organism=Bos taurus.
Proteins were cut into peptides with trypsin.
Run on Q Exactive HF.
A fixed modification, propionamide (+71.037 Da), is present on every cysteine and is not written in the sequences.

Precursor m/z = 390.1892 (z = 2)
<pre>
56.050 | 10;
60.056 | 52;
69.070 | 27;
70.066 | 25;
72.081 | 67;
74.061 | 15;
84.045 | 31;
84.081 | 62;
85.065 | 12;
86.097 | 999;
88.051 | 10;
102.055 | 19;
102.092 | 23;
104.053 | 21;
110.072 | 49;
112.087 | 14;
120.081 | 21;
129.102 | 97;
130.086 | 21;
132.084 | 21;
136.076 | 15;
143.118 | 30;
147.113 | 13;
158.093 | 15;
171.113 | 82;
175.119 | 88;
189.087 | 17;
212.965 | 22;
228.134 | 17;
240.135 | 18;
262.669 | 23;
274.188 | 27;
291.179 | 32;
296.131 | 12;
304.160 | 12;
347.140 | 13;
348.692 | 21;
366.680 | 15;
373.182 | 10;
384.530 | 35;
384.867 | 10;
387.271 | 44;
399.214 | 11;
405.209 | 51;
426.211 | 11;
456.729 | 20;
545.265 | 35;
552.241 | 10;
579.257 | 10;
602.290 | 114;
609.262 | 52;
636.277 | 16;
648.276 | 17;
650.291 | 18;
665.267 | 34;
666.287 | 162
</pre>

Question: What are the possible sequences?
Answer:
1. IGGM[Oxidation]TER	99%

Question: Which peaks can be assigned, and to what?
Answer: 86.097 -> imm(L/I), 666.287 -> y6, 602.290 -> y6-CH4SO, 175.119 -> y1, 171.113 -> b2, 609.262 -> y5, 405.209 -> y3, 545.265 -> y5-CH4SO, 84.045 -> imm(E-H2O), 143.118 -> a2, 104.053 -> imm(M), 102.055 -> imm(E), 228.134 -> b3, 648.276 -> y6-H2O, 74.061 -> imm(T), 158.093 -> y1-NH3, 112.087 -> imm(R-NH3), 304.160 -> y2, 296.131 -> y5-H2O^2, 552.241 -> y4